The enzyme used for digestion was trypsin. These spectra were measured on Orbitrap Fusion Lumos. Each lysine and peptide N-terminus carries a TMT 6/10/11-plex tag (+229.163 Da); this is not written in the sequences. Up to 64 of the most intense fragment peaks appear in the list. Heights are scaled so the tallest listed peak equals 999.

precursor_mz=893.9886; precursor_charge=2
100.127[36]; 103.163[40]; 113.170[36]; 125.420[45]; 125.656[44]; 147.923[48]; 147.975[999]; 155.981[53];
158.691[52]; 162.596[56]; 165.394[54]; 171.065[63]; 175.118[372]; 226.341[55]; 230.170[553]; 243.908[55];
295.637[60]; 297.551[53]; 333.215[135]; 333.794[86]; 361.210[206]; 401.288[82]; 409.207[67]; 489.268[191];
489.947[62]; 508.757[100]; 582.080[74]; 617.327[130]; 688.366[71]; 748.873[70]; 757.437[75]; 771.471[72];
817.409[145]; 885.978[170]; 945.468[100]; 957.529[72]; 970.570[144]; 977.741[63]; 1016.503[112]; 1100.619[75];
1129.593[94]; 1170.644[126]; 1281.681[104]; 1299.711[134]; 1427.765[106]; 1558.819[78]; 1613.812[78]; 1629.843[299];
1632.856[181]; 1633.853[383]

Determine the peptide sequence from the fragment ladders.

The precursor m/z of 893.9886 at charge 2+ translates to a neutral mass of 1785.963 Da.

With water plus a proton (19.018) as the starting point, the y ladder from the C-terminus reads:
y1 175.118: +156.100 = R
y3 401.288: +226.170 = tentatively L/I + L/I
y? 771.471: +370.183 = an unassigned stretch
y? 970.570: +199.099 = tentatively A + Q, order unknown
y? 1170.644: +200.074 = tentatively A + E, or C + P, order unknown
The whole peptide (MH+) lies 616.33 above the last y ion, matching an unassigned stretch

b series, N-terminal end first, starting from the mass of a proton (1.007):
b1 361.210: +360.203 = M with the terminal +229.16
b2 489.268: +128.058 = Q
b3 617.327: +128.059 = Q
b4 688.366: +71.039 = A
b5 817.409: +129.043 = E
b6 945.468: +128.059 = Q
b7 1016.503: +71.035 = A
b8 1129.593: +113.090 = L/I

The complement of y 401.288 lies 257.10 from b 1129.593: tentatively E + Q, order unknown

These singly charged ions give only part of the sequence: MQQAEQAL(257.10 Da)(226.170 Da)R. L stands for leucine or isoleucine, which have the same mass.

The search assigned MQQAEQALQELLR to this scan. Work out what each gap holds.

257.10: QE, 257.101 by calculation
226.170: LL, 226.168 by calculation
Whole peptide: calculated 1785.961 Da, measured 1785.963.

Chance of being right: 99%
Assignments: whole tag (230.17), y1 (175.12), b1 (361.21), b2 (489.27), b5 (817.41), y8 (970.57), a1 (333.22), b3 (617.33), y10 (1170.64), b7 (1016.50), y11-17 (1281.68), b6 (945.47), b8 (1129.59), y3 (401.29), y6 (771.47), b4 (688.37)